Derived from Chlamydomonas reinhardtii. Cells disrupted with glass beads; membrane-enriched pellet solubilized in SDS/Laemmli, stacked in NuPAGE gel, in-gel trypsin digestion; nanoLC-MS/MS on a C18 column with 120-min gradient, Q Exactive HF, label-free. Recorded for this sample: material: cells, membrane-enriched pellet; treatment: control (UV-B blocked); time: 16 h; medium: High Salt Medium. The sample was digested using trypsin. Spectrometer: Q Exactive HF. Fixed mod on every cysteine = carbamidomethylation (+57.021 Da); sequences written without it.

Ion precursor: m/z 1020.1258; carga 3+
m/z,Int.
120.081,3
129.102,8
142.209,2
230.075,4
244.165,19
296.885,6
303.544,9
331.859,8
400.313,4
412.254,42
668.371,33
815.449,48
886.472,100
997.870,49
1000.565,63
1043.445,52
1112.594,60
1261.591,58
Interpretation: AAKPAASAFALLGEDGGDDEEDEEEEPAPK (prob. 0.60)
Explained peaks: y2 at 244.17 | y4 at 412.25 | y9 at 1043.45 | b8 at 668.37 | b9 at 815.45 | b10 at 886.47 | y1-H2O at 129.10 | internal DGG at 230.08 | imm. F at 120.08